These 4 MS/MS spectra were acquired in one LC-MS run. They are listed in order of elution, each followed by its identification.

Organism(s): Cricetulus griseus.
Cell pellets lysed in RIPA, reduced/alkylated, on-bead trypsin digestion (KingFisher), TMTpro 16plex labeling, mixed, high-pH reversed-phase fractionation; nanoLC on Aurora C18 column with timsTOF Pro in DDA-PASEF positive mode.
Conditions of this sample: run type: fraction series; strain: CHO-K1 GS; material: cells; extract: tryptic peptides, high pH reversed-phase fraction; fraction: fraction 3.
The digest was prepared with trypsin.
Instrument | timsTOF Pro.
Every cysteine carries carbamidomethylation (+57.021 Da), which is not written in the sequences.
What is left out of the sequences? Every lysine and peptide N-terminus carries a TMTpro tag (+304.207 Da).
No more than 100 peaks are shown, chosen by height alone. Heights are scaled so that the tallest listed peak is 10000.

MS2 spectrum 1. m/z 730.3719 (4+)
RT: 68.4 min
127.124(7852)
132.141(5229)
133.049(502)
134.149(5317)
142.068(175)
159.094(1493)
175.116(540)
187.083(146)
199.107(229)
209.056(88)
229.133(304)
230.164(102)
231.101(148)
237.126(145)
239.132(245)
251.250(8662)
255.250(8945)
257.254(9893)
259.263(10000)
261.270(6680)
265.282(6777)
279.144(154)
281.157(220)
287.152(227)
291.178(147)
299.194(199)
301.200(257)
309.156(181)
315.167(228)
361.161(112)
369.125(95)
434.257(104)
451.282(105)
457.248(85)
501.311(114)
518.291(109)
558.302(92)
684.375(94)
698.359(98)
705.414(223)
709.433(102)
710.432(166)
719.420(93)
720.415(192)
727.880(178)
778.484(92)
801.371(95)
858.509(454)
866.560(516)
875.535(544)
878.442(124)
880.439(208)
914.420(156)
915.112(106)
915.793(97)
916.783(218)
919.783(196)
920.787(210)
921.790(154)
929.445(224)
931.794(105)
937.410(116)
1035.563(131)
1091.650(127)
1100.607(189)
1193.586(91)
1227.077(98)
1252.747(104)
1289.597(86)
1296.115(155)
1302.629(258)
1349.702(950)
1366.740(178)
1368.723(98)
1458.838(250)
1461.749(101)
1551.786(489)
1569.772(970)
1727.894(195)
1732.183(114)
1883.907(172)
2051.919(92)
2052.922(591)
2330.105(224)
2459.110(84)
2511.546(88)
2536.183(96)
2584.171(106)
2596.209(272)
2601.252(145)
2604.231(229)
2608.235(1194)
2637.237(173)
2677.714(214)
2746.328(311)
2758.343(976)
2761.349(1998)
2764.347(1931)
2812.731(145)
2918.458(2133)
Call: EKPECDSDWQCPGNKR
Certainty: fairly high
Theoretical neutral mass: 2917.4632 Da
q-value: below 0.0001
Residues the ladder does not order: P3-D6, G13-K15
Annotated peaks: 175.116 [y1], 778.484 [y4], 875.535 [y5], 1035.563 [y6], 518.291 [y6++], 1349.702 [y8], 1551.786 [y10], 2052.922 [y14], 434.257 [b1], 866.560 [b2], 727.880 [b7++], 1569.772 [b8], 878.442 [b9++], 1883.907 [b10], 858.509 [y5-NH3], 2918.458 [precursor], 159.094 [imm W], 127.124 [reporter], 132.141 [reporter], 134.149 [reporter]

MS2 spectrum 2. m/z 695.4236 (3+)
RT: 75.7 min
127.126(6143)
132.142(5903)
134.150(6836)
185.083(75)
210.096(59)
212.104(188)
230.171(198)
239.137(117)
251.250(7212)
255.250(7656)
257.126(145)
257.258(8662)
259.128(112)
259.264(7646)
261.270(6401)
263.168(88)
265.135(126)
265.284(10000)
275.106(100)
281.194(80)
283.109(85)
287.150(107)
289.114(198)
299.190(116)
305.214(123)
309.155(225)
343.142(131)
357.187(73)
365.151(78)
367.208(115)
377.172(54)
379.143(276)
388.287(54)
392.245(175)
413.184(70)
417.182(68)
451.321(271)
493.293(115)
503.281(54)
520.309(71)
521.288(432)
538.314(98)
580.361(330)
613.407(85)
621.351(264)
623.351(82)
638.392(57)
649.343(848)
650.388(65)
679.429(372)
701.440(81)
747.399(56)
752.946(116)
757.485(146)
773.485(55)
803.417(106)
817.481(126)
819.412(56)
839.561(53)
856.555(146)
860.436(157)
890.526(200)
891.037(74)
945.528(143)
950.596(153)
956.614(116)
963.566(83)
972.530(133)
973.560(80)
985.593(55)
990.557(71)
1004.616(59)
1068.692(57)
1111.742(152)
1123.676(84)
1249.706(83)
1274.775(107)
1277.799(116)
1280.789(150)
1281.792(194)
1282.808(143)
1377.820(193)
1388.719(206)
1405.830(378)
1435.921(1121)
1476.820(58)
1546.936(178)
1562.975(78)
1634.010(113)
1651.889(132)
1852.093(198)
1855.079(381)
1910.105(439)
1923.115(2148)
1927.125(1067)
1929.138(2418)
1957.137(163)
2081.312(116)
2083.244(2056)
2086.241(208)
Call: SEQPGGLKVEK
Certainty: fairly high
Theoretical neutral mass: 2083.2459 Da
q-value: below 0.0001
Residues the ladder does not order: P4-G5
Annotated peaks: 451.321 [y1], 580.361 [y2], 679.429 [y3], 1111.742 [y4], 1435.921 [y8], 392.245 [b1], 521.288 [b2], 649.343 [b3], 803.417 [b5], 860.436 [b6], 1405.830 [b8], 752.946 [b9++], 817.481 [b10++], 1546.936 [y9-NH3], 773.485 [y9-H2O++], 503.281 [b2-H2O], 493.293 [a2], 621.351 [a3], 305.214 [tag ion], 127.126 [reporter], 132.142 [reporter], 134.150 [reporter]

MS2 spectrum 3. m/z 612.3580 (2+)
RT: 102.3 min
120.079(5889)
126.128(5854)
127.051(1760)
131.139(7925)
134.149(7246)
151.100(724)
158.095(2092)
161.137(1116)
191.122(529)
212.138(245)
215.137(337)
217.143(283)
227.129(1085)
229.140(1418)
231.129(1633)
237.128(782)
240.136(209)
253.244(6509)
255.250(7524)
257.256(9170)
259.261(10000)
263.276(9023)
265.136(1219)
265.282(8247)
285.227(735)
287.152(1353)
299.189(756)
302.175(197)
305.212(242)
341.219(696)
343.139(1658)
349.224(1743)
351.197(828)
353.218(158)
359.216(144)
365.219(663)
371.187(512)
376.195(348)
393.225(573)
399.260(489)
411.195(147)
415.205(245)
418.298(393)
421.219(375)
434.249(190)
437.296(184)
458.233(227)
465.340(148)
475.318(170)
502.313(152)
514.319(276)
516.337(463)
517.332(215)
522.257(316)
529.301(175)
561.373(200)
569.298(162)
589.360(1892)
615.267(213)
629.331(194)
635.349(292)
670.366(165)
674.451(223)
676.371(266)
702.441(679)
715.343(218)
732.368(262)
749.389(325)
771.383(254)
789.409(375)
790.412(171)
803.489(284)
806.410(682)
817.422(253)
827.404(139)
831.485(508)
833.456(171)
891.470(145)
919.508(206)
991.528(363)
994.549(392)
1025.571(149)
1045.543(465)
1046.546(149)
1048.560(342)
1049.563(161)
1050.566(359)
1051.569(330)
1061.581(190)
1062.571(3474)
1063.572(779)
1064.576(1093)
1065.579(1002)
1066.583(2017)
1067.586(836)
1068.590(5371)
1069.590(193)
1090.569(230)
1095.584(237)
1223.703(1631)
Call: LGNLEFAR
Certainty: fairly high
Theoretical neutral mass: 1222.6995 Da
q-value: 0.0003
Residues the ladder does not order: F6-R8
Annotated peaks: 393.225 [y3], 635.349 [y5], 749.389 [y6], 806.410 [y7], 418.298 [b1], 475.318 [b2], 589.360 [b3], 702.441 [b4], 831.485 [b5], 376.195 [y3-NH3], 732.368 [y6-NH3], 674.451 [a4], 803.489 [a5], 1223.703 [precursor], 120.079 [imm F], 305.212 [tag ion], 126.128 [reporter], 131.139 [reporter], 134.149 [reporter]

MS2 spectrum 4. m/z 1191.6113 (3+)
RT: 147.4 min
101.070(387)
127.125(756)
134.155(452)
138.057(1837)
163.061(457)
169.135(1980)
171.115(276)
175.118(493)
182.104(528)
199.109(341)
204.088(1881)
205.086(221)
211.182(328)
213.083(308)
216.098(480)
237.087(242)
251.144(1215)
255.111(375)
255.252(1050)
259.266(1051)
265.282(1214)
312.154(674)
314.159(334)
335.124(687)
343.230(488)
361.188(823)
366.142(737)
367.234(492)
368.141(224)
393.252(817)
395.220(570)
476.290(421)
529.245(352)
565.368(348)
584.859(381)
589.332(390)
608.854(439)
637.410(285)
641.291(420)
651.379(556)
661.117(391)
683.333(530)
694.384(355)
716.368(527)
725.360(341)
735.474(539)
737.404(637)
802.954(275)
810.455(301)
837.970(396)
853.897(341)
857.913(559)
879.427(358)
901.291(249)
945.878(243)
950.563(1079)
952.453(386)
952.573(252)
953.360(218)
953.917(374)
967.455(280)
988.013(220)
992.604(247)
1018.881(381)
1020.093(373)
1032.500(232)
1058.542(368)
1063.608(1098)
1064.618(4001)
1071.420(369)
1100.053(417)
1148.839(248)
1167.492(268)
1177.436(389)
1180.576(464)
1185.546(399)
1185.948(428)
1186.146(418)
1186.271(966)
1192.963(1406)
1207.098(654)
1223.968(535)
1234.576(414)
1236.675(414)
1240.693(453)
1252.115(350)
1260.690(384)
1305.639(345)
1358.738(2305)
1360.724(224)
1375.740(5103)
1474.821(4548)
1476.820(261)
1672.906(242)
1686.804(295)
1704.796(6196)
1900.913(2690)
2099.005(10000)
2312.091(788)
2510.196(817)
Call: FLAVSQNPVDVPTPVPTGSQGFGAADQQGDLR
Certainty: fairly high
Theoretical neutral mass: 3571.8232 Da
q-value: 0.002
Residues the ladder does not order: F1-L2, A3-V4, S5-Q6, P8-D10, P12-T13, P14-V15, P16-Q20, G21-D26, Q27-L31
Annotated peaks: 175.118 [y1], 716.368 [y6], 1234.576 [y12], 1704.796 [y17], 1900.913 [y19], 2099.005 [y21], 565.368 [b2], 735.474 [b4], 950.563 [b6], 1064.618 [b7], 1375.740 [b10], 1474.821 [b11], 1672.906 [b13], 1686.804 [y17-H2O], 1358.738 [b10-NH3], 1185.948 [precursor-NH3+++], 199.109 [int(PT)], 216.098 [int(SQ)], 312.154 [int(PVD)], 101.070 [imm Q], 127.125 [reporter], 134.155 [reporter]